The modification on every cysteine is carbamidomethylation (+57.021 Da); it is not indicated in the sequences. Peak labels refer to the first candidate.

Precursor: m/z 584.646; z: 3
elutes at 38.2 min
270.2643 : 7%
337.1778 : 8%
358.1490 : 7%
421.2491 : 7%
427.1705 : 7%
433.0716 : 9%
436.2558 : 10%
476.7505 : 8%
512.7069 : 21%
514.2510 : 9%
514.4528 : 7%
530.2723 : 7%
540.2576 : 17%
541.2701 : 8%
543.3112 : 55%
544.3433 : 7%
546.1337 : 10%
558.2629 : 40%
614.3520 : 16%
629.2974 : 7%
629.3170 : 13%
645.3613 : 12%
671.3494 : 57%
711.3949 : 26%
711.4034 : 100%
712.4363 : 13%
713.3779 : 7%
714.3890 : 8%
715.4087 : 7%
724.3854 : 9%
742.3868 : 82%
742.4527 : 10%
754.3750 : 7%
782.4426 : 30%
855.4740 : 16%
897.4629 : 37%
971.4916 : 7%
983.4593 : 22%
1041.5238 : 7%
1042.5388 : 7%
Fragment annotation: {"543.3112": "y5", "614.3520": "y6", "711.4034": "y7", "782.4426": "y8", "897.4629": "y9", "358.1490": "b3", "558.2629": "b5", "671.3494": "b6", "742.3868": "b7", "855.4740": "b8", "1041.5238": "b10", "427.1705": "b4-H2O", "540.2576": "b5-H2O", "724.3854": "b7-H2O", "476.7505": "b9-H2O²⁺", "530.2723": "a5", "714.3890": "a7", "436.2558": "internal PAPAV"}
Top candidate: GHYSLLAIDAPAPAVKE
Conf.: 99%
PTMs: none | Chemical formula: C80H126N20O24 | Share of listed intensity explained: 69% | Bond coverage: 9 of 16 | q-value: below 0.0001 | Residues the ladder does not order: G1-Y3, S4-L5, P13-E17

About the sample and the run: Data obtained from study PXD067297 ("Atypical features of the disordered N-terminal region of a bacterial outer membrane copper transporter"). Derived from Caulobacter vibrioides NA1000. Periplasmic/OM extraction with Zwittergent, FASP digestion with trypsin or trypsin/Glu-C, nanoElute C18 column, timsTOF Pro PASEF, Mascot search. Cleaved with trypsin. What were the spectra measured on? timsTOF Pro.